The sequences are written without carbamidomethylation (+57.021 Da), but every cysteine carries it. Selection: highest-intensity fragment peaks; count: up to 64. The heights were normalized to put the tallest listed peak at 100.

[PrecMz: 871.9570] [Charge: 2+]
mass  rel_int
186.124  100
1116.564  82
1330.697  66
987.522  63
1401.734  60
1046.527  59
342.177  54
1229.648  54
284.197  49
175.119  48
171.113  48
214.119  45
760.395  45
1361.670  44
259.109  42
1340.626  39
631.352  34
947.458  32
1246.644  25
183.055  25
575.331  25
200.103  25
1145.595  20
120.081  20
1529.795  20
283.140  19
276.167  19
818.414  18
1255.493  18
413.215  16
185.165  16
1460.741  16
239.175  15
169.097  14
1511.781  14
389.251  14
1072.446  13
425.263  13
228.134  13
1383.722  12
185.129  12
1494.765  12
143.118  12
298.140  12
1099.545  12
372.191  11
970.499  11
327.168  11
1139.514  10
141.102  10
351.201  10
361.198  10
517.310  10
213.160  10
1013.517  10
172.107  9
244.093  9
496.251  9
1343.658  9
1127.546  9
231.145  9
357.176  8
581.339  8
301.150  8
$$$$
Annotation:
m/z 175.119: y1
m/z 276.167: y2
m/z 389.251: y3
m/z 517.310: y4
m/z 631.352: y5
m/z 760.395: y6
m/z 987.522: y8
m/z 1116.564: y9
m/z 1229.648: y10
m/z 1330.697: y11
m/z 1401.734: y12
m/z 1529.795: y13
m/z 214.119: b2
m/z 342.177: b3
m/z 413.215: b4
m/z 970.499: y8-NH3
m/z 1099.545: y9-NH3
m/z 1383.722: y12-H2O
m/z 1511.781: y13-H2O
m/z 496.251: b5-H2O
m/z 186.124: a2
m/z 172.107: int. QA-CO
m/z 200.103: int. QA
m/z 228.134: int. VQ
m/z 244.093: int. EN
m/z 283.140: int. QAT-H2O
m/z 301.150: int. QAT
m/z 357.176: int. LEN
Sequences that fit:
  NVQATLENIENQLTR	0.99
Mods: none
Theoretical neutral mass: 1741.8959 Da
Matched intensity: 55%
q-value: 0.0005
Neutral mass: 1741.899 Da
Residues the ladder does not order: N1-V2, N8-I9

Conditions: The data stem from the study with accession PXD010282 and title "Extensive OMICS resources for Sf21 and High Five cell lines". Species in the dataset: Spodoptera frugiperda and Trichoplusia ni. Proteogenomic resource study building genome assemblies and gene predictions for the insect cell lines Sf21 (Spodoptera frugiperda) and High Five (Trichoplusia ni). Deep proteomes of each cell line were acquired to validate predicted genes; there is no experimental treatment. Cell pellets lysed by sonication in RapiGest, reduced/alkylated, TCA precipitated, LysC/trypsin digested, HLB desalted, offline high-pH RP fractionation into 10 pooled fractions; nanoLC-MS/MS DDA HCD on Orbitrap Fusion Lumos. Experimental condition: strain: Sf21; material: cells; extract: tryptic peptides, high pH reversed-phase prefractionated; method: MaxQuant Andromeda peak list, HCD FTMS. Enzyme used for proteolysis: trypsin. Fragment peaks have been charge-reduced to 1+ wherever their charge could be determined.